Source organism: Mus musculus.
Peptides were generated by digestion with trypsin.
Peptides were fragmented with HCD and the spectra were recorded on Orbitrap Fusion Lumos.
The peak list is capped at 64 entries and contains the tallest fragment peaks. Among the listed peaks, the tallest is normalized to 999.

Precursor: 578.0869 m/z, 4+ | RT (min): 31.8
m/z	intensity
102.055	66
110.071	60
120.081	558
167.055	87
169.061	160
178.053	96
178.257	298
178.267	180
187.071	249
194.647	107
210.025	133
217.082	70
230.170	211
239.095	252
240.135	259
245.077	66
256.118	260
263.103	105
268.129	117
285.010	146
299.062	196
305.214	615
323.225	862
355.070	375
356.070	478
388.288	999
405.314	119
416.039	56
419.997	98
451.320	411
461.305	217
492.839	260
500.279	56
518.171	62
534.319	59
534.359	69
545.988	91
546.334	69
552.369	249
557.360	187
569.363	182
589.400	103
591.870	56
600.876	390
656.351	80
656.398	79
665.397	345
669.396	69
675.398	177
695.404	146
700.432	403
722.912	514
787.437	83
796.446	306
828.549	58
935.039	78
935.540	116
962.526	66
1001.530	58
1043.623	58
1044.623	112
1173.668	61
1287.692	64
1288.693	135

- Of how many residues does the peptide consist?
  Its length is 12 residues.

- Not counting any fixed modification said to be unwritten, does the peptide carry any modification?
  Yes, it is modified: a TMTpro tag on K4, a TMTpro tag on K10 and a TMTpro tag on K12.

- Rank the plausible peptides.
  {"EGVK(tmtpro)FDESEK(tmtpro)TK(tmtpro)": "almost certain, 99%"}

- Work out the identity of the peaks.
  451.320 y1; 552.369 y2; 492.839 y3²⁺; 557.360 y4²⁺; 600.876 y5²⁺; 665.397 y6²⁺; 722.912 y7²⁺; 796.446 y8²⁺; 675.398 y9³⁺; 187.071 b2; 534.359 y2-H2O; 591.870 y5-H2O²⁺; 656.398 y6-H2O²⁺; 787.437 y8-H2O²⁺; 169.061 b2-H2O; 268.129 b3-H2O; 700.432 b4-H2O; 962.526 b6-H2O; 102.055 a1; 589.400 int. GVK(tmtpro); 695.404 int. K(tmtpro)FD; 120.081 imm F; 305.214 tag ion

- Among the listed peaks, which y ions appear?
  y1, y2, y3, y4, y5, y6, y7, y8 and y9.

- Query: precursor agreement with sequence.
  We calculate m/z 578.0847, so the error is +3.8 ppm.